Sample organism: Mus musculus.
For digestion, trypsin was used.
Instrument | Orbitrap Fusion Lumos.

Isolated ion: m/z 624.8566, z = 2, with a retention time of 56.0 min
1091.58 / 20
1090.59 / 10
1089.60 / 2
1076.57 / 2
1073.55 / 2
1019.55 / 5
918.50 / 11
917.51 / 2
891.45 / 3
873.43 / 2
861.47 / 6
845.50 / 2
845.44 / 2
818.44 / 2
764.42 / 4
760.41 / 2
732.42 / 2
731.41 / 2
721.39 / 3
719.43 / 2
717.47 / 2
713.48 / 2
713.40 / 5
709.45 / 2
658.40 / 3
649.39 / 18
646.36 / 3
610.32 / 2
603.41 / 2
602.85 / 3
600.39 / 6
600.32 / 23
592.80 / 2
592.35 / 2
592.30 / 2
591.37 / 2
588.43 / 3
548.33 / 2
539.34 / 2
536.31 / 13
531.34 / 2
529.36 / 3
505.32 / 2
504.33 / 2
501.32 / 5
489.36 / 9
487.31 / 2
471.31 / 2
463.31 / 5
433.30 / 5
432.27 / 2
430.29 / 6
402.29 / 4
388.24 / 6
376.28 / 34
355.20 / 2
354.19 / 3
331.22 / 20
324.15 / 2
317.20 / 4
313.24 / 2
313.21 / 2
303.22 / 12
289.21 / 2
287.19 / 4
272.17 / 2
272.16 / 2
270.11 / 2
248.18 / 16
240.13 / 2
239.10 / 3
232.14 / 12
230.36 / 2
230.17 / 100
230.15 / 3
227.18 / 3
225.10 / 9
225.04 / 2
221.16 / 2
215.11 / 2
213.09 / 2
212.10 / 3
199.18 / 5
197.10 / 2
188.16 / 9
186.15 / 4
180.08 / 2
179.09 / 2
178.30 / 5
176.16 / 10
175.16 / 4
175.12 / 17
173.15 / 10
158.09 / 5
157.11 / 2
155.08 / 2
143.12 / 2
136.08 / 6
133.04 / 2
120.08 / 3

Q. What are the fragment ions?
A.
* 133.04 = imm(C(cam))
* 230.17 = cleaved tag
* 270.11 = int. GPD
* 303.22 = a1
* 331.22 = b1
* 376.28 = y1
* 388.24 = b2
* 536.31 = y2
* 600.32 = b4
* 649.39 = y3
* 713.40 = b5
* 764.42 = y4
* 845.44 = a6
* 861.47 = y5
* 873.43 = b6
* 918.50 = y6

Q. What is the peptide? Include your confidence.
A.
1. (+229.16)-TGPDLC(+57.02)K(+229.16) | 0.99

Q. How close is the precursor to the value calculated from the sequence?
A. Expected m/z 624.8548; deviation +3.0 ppm.

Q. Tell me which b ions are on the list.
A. b1, b2, b4, b5 and b6.

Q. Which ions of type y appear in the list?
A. y1, y2, y3, y4, y5 and y6.

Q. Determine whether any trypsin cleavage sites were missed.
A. Missed sites: 0.